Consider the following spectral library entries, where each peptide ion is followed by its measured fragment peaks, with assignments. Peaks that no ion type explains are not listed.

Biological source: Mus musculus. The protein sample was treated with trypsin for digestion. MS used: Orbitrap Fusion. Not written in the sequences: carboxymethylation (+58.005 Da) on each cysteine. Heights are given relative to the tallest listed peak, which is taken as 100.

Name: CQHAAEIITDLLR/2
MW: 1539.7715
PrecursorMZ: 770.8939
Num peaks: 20
175.120 16 y1
209.104 21 internal HA
401.290 19 y3
409.133 17 b3-H2O
410.118 7 b3-NH3
427.143 46 b3
498.180 25 b4
516.319 8 y4
569.219 20 b5
617.368 15 y5
626.364 54 y11++
698.265 18 b6
730.453 27 y6
811.359 7 b7
843.539 31 y7
924.437 7 b8
972.582 32 y8
1043.618 100 y9
1114.656 89 y10
1251.711 26 y11
ID confidence: firm, 99%

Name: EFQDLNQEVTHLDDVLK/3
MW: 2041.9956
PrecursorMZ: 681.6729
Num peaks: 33
201.125 25 internal VT
229.120 14 internal DL
243.111 22 internal NQ
244.095 40 internal QD
249.125 100 a2
259.110 68 b2-H2O
260.199 42 y2
276.136 22 internal FQ
359.269 29 y3
372.154 21 internal NQE
387.170 76 b3-H2O
470.765 20 y8++
474.298 20 y4
502.199 74 b4-H2O
520.297 15 y9++
584.822 15 y10++
589.324 26 y5
640.339 49 y11-NH3++
648.852 19 y11++
697.360 35 y12-NH3++
702.410 32 y6
705.873 76 y12++
762.416 46 y13++
811.410 15 y14-NH3++
819.931 79 y14++
839.471 60 y7
874.953 22 y15-H2O++
875.450 68 y15-NH3++
883.963 20 y15++
940.520 100 y8
1039.591 69 y9
1150.617 14 y10-H2O
1168.631 58 y10
ID confidence: firm, 99%

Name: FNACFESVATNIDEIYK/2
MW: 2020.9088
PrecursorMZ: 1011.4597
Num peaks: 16
262.121 48 b2
277.120 13 internal FE
310.177 15 y2
333.158 35 b3
466.182 11 a4
494.173 13 b4
552.309 17 y4
667.335 20 y5
780.423 12 y6
894.459 16 y7
995.514 37 y8
1066.552 100 y9
1165.618 26 y10
1252.654 53 y11
1381.691 37 y12
1528.756 12 y13
ID confidence: firm, 99%